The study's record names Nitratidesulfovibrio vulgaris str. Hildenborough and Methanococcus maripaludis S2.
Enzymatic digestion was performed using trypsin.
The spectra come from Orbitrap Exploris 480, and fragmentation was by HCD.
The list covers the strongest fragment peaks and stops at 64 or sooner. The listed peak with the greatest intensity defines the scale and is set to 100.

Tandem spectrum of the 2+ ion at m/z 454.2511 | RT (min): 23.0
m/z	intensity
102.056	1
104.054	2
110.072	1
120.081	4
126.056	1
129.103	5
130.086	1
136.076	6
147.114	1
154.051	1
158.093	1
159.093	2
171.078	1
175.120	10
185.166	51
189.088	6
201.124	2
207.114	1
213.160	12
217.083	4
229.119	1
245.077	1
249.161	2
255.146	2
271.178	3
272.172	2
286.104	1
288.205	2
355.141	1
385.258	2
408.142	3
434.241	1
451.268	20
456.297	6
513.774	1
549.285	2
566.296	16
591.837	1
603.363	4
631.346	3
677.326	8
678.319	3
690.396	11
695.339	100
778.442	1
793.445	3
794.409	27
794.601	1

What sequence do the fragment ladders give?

With a charge of 2+, the precursor at m/z 454.2511 amounts to 906.488 Da as a neutral molecule.

y ions read from the C-terminal end; the starting point is water plus a proton (19.018):
y1 175.120: +156.102 = R
y2 288.205: +113.085 = L/I
y3 451.268: +163.063 = Y
y4 566.296: +115.028 = D
y5 695.339: +129.043 = E
y6 794.409: +99.070 = V
Gap between the last y ion and the whole peptide (MH+): 113.09 = L/I

Peptide match LVEDYLR; calc. mass 906.481 Da. The ladders do not distinguish L from I.

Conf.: near certain
Matched peaks: 102.056 [E immonium]; 136.076 [Y immonium]; 158.093 [y1-NH3]; 175.120 [y1]; 185.166 [a2]; 201.124 [internal VE-CO]; 213.160 [b2]; 229.119 [internal VE]; 245.077 [internal ED]; 271.178 [y2-NH3]; 288.205 [y2]; 408.142 [internal EDY]; 434.241 [y3-NH3]; 451.268 [y3]; 566.296 [y4]; 677.326 [y5-H2O]; 678.319 [y5-NH3]; 695.339 [y5]; 794.409 [y6]
Looks chimeric with: SESFALPR, charge 2, m/z 453.74; its peaks: 217.083 [b2]; 272.172 [y2]; 385.258 [y3]; 456.297 [y4]; 603.363 [y5]; 690.396 [y6]